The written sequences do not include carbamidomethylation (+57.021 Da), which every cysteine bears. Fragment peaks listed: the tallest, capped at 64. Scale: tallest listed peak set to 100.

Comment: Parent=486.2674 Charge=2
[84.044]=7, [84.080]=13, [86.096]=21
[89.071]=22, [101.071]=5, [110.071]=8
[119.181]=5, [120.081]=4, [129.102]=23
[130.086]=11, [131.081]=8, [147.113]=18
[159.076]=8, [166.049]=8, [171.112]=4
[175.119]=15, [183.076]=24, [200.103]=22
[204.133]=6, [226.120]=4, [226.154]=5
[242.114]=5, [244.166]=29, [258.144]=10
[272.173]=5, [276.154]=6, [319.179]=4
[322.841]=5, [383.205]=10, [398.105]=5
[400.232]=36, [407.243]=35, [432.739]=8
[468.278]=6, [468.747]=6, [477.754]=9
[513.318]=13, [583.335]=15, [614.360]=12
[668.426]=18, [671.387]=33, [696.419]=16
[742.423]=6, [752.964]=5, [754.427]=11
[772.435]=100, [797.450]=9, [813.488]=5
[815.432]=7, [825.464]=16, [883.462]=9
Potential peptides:
1. AQTGTLPQR [0.99]
PTMs: none
Monoisotopic mass: 970.5196 Da
Precursor error: +0.7 ppm
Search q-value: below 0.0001
Measured neutral mass: 970.520 Da
Residues the ladder does not order: A1-Q2, P7-Q8
Peaks accounted for:
[84.044]=7 = immonium Q-17, [84.080]=13 = ?, [86.096]=21 = immonium L/I
[89.071]=22 = ?, [101.071]=5 = immonium Q, [110.071]=8 = ?
[119.181]=5 = ?, [120.081]=4 = ?, [129.102]=23 = ?
[130.086]=11 = ?, [131.081]=8 = internal-TG-28, [147.113]=18 = ?
[159.076]=8 = internal-TG, [166.049]=8 = ?, [171.112]=4 = ?
[175.119]=15 = y1, [183.076]=24 = b2-17, [200.103]=22 = b2
[204.133]=6 = ?, [226.120]=4 = internal-PQ, [226.154]=5 = ?
[242.114]=5 = ?, [244.166]=29 = ?, [258.144]=10 = ?
[272.173]=5 = ?, [276.154]=6 = ?, [319.179]=4 = ?
[322.841]=5 = ?, [383.205]=10 = y3-17, [398.105]=5 = ?
[400.232]=36 = y3, [407.243]=35 = ?, [432.739]=8 = ?
[468.278]=6 = ?, [468.747]=6 = ?, [477.754]=9 = precursor-17^2
[513.318]=13 = y4, [583.335]=15 = ?, [614.360]=12 = y5
[668.426]=18 = ?, [671.387]=33 = y6, [696.419]=16 = ?
[742.423]=6 = ?, [752.964]=5 = ?, [754.427]=11 = y7-18
[772.435]=100 = y7, [797.450]=9 = ?, [813.488]=5 = ?
[815.432]=7 = ?, [825.464]=16 = ?, [883.462]=9 = y8-17

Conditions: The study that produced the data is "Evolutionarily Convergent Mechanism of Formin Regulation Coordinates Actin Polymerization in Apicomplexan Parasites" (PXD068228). Taxon: Toxoplasma gondii ME49. Experimental condition: strain: ME49; extract: in-gel tryptic digest. Digestion of the proteins employed trypsin. The spectra were recorded on Orbitrap Eclipse.